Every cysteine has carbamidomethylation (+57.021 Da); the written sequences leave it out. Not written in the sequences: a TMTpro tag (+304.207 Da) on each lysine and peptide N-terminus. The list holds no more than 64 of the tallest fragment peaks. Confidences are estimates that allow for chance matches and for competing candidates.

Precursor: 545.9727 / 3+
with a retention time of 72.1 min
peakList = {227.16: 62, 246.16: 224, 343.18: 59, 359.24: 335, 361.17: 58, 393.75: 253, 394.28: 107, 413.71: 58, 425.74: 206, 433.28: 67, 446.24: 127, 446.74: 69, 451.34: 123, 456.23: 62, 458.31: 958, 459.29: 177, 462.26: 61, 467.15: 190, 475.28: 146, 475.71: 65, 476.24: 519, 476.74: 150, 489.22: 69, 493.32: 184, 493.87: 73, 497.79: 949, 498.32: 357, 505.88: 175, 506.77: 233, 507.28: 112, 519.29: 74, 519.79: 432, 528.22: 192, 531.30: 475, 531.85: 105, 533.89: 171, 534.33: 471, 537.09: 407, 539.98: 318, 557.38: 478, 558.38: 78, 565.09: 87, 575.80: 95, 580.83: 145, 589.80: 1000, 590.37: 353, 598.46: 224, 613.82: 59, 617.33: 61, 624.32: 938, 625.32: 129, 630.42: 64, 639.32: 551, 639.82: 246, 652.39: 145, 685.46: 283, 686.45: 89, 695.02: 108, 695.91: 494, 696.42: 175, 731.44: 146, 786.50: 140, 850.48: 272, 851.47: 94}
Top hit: FGDPETQVVLAR
P(correct): 0.99
Calculated mass: 1634.8953 Da | Mass error: +0.6 ppm | Share of listed intensity explained: 55% | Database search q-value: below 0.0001 | Neutral mass: 1634.896 Da | Order not fixed by the main ion series: F1-D3, P4-E5
Explained peaks: y2 246.16, y3 359.24, y4 458.31, y5 557.38, y6 685.46, y6++ 343.18, y7 786.50, y7++ 393.75, y9++ 506.77, b3 624.32, b5 850.48, b6++ 476.24, b8++ 589.80, b9++ 639.32, b10++ 695.91, b11++ 731.44, b7-H2O++ 531.30, b8-H2O++ 580.83, b9-H2O++ 630.42, prec-H2O+++ 539.98, y4 13C 459.29, y5 13C 558.38, b3 13C 625.32, y6 13C 686.45, b5 13C 851.47

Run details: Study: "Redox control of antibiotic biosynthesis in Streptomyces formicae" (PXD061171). Source organism: Streptomyces formicae. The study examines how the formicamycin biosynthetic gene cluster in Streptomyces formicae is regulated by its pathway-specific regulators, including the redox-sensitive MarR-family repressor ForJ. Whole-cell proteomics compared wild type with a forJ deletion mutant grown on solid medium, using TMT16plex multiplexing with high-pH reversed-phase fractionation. Recorded for this sample: material: whole-cell biomass; medium: SFM agar; time: 5 days growth. The protein sample was treated with trypsin for digestion. Fragment spectra were generated by CID and measured on Orbitrap Eclipse. The fragment scans are low resolution (about ±0.5 m/z).